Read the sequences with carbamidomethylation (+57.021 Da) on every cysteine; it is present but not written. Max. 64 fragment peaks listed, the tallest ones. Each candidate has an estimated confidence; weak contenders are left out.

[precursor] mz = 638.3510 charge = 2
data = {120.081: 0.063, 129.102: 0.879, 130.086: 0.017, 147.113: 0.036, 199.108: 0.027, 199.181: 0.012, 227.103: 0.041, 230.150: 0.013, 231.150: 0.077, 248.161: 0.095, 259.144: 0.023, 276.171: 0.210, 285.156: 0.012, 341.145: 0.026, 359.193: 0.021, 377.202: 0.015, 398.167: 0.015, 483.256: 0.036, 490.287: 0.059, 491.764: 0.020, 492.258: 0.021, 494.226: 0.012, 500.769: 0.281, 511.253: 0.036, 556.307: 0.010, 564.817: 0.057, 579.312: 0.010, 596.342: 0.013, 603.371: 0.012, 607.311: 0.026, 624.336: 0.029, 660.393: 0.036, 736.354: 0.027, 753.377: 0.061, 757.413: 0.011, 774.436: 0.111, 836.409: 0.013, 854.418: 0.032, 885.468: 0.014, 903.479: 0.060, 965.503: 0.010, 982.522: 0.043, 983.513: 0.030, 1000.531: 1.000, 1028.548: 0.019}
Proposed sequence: FKPENGLLETK [99%]
Matched intensity: 91% | Bond coverage: 10 of 10 | Protein match: Vitamin K-dependent protein S (PROS1, P07225)
Labelled peaks: imm(F) at 120.081, y1-H2O at 129.102, y1-NH3 at 130.086, y1 at 147.113, internal-PE-CO at 199.108, internal-PE at 227.103, y2-H2O at 230.150, y2 at 248.161, b2-NH3 at 259.144, b2 at 276.171, internal-NGL at 285.156, internal-PEN at 341.145, y3-H2O at 359.193, y3 at 377.202, internal-PENG at 398.167, y4 at 490.287, y9-H2O^2 at 491.764, y9-NH3^2 at 492.258, y9^2 at 500.769, internal-PENGL at 511.253, y10-NH3^2 at 556.307, y10^2 at 564.817, y5 at 603.371, internal-PENGLL at 624.336, y6 at 660.393, y7-NH3 at 757.413, y7 at 774.436, y8-H2O at 885.468, y8 at 903.479, y9-H2O at 982.522, y9-NH3 at 983.513, y9 at 1000.531, b9 at 1028.548

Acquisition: The sample derives from Homo sapiens. Peptides were fragmented with HCD.